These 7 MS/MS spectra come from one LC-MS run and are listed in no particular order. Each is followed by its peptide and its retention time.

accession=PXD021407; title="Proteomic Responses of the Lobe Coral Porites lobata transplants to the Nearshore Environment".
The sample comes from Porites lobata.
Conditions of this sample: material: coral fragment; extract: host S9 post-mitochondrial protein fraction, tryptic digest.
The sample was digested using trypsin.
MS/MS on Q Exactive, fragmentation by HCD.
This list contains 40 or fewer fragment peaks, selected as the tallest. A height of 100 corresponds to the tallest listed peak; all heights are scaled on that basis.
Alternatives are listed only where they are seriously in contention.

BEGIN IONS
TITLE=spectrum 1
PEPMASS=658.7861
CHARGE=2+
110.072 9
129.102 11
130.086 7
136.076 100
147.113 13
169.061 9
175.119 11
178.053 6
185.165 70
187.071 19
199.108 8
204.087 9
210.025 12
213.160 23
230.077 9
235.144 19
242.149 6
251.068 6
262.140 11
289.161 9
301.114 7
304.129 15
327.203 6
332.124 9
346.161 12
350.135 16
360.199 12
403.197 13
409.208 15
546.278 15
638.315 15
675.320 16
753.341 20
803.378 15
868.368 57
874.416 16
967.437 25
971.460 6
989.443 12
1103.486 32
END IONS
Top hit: EGYVDDTQFDK, 99%
Labelled peaks: 129.102 is y(1)-18; 130.086 is y(1)-17; 136.076 is imm Y; 147.113 is y(1); 169.061 is b(2)-18; 187.071 is b(2); 262.140 is y(2); 332.124 is b(3)-18; 350.135 is b(3); 409.208 is y(3); 638.315 is y(5); 753.341 is y(6); 868.368 is y(7); 967.437 is y(8)
tR = 42.1 min

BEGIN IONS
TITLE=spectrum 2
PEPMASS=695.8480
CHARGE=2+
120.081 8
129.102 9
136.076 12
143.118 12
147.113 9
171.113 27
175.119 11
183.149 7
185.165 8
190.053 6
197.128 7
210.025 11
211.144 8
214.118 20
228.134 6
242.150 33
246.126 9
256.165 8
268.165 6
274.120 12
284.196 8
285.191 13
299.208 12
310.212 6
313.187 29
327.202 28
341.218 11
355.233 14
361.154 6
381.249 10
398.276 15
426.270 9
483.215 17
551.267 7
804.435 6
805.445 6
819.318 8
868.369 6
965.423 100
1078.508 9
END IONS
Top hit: VAAALPGMESTTDK, 99%
Labelled peaks: 129.102 is y(1)-18; 143.118 is a(2); 147.113 is y(1); 171.113 is b(2); 183.149 is int LP-28; 211.144 is int LP; 214.118 is int AAA; 242.150 is b(3); 256.165 is int AAL; 268.165 is int LPG; 285.191 is a(4); 313.187 is b(4); 327.202 is int AAAL; 398.276 is a(5); 426.270 is b(5); 483.215 is y(9)^2+; 551.267 is y(5); 868.369 is y(8); 965.423 is y(9); 1078.508 is y(10)
tR = 44.3 min

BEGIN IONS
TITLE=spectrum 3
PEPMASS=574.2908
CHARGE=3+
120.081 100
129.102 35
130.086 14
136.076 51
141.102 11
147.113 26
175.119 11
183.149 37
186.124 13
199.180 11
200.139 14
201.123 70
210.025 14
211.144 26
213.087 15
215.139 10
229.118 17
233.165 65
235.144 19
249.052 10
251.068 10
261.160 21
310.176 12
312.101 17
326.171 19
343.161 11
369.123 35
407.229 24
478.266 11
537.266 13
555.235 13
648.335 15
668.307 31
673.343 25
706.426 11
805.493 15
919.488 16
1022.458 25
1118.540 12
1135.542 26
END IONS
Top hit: LFDPIIEDYHAPYK, 99%
Labelled peaks: 120.081 is imm F; 129.102 is y(1)-18; 130.086 is y(1)-17; 136.076 is imm Y; 147.113 is y(1); 183.149 is int PI-28; 211.144 is int PI; 213.087 is int DP; 233.165 is a(2); 261.160 is b(2); 310.176 is y(2); 326.171 is int DPI; 407.229 is y(3); 478.266 is y(4); 673.343 is y(11)^2+; 1022.458 is y(8); 1135.542 is y(9)
tR = 69.3 min

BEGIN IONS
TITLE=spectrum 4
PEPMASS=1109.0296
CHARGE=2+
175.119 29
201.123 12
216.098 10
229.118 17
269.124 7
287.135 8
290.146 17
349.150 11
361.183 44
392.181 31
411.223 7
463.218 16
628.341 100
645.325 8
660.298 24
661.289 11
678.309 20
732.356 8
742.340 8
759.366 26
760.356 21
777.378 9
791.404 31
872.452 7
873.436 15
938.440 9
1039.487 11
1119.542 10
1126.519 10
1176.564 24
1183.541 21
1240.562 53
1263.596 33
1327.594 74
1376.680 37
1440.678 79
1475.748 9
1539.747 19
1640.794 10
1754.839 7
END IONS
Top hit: DLYANTVLSGGSTM(+15.99)YPGIADR, 99%
Labelled peaks: 175.119 is y(1); 201.123 is a(2); 216.098 is int NT; 229.118 is b(2); 269.124 is int ANT-18; 287.135 is int ANT; 290.146 is y(2); 349.150 is int YAN; 361.183 is y(3); 392.181 is b(3); 463.218 is b(4); 628.341 is y(6); 660.298 is b(6)-18; 678.309 is b(6); 759.366 is b(7)-18; 760.356 is b(7)-17; 777.378 is b(7); 791.404 is y(7); 872.452 is b(8)-18; 873.436 is b(8)-17; 938.440 is y(8); 1039.487 is y(9); 1119.542 is y(11)-64; 1126.519 is y(10); 1176.564 is y(12)-64; 1183.541 is y(11); 1240.562 is y(12); 1263.596 is y(13)-64; 1327.594 is y(13); 1376.680 is y(14)-64; 1440.678 is y(14); 1475.748 is y(15)-64; 1539.747 is y(15); 1640.794 is y(16); 1754.839 is y(17)
tR = 64.2 min

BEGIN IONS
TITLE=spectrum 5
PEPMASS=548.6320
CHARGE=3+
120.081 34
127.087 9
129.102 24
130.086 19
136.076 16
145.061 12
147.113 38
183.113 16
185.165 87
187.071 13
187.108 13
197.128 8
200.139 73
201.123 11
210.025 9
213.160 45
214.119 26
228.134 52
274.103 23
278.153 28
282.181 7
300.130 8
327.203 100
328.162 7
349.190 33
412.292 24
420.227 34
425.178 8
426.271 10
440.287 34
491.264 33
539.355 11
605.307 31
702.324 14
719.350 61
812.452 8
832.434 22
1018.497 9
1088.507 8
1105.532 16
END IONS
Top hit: IVNIVSGELNNAAAMK, 99%
Labelled peaks: 129.102 is y(1)-18; 130.086 is y(1)-17; 145.061 is int SG; 147.113 is y(1); 185.165 is a(2); 187.071 is int GE; 187.108 is int VS; 200.139 is int NI-28; 213.160 is b(2); 214.119 is int VN; 228.134 is int NI; 274.103 is int SGE; 278.153 is y(2); 300.130 is int NNA; 327.203 is b(3); 328.162 is int NAAA; 349.190 is y(3); 412.292 is a(4); 420.227 is y(4); 426.271 is int VNIV; 440.287 is b(4); 491.264 is y(5); 539.355 is b(5); 605.307 is y(6); 702.324 is y(7)-17; 719.350 is y(7); 812.452 is b(8); 832.434 is y(8); 1018.497 is y(10); 1088.507 is y(11)-17; 1105.532 is y(11)
tR = 61.4 min

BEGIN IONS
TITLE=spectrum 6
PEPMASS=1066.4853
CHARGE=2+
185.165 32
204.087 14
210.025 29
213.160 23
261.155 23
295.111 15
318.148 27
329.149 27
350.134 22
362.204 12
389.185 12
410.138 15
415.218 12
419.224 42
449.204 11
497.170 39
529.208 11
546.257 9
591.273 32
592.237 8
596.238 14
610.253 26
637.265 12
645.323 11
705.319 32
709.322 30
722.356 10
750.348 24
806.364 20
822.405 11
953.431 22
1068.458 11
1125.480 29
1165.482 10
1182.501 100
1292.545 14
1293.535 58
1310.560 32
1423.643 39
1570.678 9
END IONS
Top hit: VISDFM(+15.99)IQGGDFTNGDGTGGK, 99%
Labelled peaks: 185.165 is a(2); 213.160 is b(2); 261.155 is y(3); 295.111 is int FM(+15.99); 350.134 is int SDF; 362.204 is y(4); 389.185 is int M(+15.99)IQ; 410.138 is int DFM(+15.99); 415.218 is b(4); 419.224 is y(5); 497.170 is int SDFM(+15.99); 591.273 is y(7); 645.323 is b(6)-64; 705.319 is y(8); 709.322 is b(6); 806.364 is y(9); 822.405 is b(7); 953.431 is y(10); 1068.458 is y(11); 1125.480 is y(12); 1165.482 is y(13)-17; 1182.501 is y(13); 1292.545 is y(14)-18; 1293.535 is y(14)-17; 1310.560 is y(14); 1423.643 is y(15); 1570.678 is y(16)
tR = 59.2 min

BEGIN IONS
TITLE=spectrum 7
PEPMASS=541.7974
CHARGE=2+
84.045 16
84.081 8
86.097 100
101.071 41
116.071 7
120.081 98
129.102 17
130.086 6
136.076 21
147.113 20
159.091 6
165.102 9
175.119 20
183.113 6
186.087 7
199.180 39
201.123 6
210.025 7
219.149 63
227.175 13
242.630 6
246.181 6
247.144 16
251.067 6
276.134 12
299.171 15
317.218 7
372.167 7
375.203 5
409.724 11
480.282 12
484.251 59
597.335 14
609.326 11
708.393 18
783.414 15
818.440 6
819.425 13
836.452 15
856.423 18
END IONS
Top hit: VFQVEYAVK, 99%
Labelled peaks: 84.045 is imm E-18; 84.081 is imm K-17; 101.071 is imm Q; 120.081 is imm F; 129.102 is y(1)-18; 130.086 is y(1)-17; 136.076 is imm Y; 147.113 is y(1); 219.149 is a(2); 246.181 is y(2); 247.144 is b(2); 276.134 is int FQ; 317.218 is y(3); 375.203 is b(3); 409.724 is y(7)-18^2+; 480.282 is y(4); 609.326 is y(5); 708.393 is y(6); 818.440 is y(7)-18; 819.425 is y(7)-17; 836.452 is y(7)
Looks chimeric with: IGQWLPPDR (2+, m/z 541.29): 175.119 is y(1); 299.171 is b(3); 484.251 is y(4); 597.335 is y(5); 783.414 is y(6)
tR = 50.7 min